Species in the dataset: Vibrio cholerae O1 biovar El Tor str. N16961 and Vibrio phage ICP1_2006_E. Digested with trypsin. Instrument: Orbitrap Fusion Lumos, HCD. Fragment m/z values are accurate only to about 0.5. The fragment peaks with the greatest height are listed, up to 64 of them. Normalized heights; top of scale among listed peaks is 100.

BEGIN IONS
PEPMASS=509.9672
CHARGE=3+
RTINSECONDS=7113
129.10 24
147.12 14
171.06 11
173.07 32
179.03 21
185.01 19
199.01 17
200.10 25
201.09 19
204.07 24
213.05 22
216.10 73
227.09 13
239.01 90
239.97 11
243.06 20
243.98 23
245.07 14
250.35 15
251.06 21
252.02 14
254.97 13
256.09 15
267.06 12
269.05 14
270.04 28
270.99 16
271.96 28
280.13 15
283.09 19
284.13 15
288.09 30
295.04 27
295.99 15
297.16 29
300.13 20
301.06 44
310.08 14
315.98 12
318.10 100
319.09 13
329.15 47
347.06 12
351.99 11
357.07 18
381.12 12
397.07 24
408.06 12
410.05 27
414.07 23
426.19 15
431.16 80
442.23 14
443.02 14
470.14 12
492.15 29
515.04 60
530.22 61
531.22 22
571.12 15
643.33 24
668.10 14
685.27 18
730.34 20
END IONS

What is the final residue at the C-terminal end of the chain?
K, lysine.

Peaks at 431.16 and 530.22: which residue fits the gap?
The residue mass of valine (V) is 99.07, which matches the gap of 99.06.

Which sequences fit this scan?
TNILENLSLVINGK
Chance of being right: 99%
Other contenders: none found

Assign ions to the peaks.
147.12  y(1)
204.07  y(2)
318.10  y(3)
431.16  y(4)
530.22  y(5)
643.33  y(6)
730.34  y(7)
329.15  b(3)
442.23  b(4)
685.27  b(6)
300.13  y(3)-H2O
199.01  b(2)-NH3
216.10  b(2) or y(4)²⁺
301.06  a(3) or y(3)-NH3
531.22  y(5)+i

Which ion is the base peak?
At m/z 318.10: y(3), corresponding to the last 3 residues (NGK), charge 1+.

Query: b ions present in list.
b3, b4 and b6.

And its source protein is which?
Putative baseplate component (ORF73, F1D195, Vibrio phage), residues 171 to 184.

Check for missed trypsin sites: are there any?
There are none.